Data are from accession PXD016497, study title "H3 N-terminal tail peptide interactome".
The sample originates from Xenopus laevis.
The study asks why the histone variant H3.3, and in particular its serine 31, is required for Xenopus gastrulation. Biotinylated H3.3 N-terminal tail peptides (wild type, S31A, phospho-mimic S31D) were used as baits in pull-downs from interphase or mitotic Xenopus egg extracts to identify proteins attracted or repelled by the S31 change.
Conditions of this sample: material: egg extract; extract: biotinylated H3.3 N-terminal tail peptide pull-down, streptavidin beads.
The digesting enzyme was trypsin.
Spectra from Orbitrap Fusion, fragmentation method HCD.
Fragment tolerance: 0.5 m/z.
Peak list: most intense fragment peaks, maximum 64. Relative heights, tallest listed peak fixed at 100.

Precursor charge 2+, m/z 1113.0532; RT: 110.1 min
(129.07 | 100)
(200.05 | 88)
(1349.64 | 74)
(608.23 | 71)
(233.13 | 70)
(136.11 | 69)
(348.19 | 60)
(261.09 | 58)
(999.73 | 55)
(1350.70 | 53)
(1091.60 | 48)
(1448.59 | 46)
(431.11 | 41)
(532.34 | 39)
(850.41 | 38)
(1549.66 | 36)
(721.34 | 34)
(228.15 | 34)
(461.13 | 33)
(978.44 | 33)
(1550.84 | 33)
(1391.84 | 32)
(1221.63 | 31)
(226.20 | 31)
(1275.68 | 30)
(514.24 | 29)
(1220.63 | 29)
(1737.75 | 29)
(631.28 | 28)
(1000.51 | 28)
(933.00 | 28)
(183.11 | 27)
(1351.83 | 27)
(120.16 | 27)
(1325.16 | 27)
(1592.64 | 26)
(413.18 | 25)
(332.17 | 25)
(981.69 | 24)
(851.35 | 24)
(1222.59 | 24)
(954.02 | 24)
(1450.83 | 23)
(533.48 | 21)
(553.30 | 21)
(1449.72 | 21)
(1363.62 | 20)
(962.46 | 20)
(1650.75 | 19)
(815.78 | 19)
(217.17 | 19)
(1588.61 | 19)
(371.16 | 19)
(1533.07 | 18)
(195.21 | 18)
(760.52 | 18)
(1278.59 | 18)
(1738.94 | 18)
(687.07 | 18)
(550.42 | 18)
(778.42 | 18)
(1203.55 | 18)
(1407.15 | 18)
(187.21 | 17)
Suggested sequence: NIPYSTTVEELQEIFENAK - very high
PTMs: none
Formula: C99H153N23O35
Backbone bonds with an ion: 14 of 18
Observed mass: 2224.092 Da
Interpreted peaks:
332.17  y3
461.13  y4
608.23  y5
721.34  y6
850.41  y7
978.44  y8
1091.60  y9
1220.63  y10
1349.64  y11
1448.59  y12
1549.66  y13
1650.75  y14
1737.75  y15
999.73  y17++
228.15  b2
129.07  y1-H2O
1203.55  y10-NH3
200.05  a2
120.16  F immonium
136.11  Y immonium
851.35  y7 isotope
1350.70  y11 isotope
1449.72  y12 isotope
1550.84  y13 isotope
1738.94  y15 isotope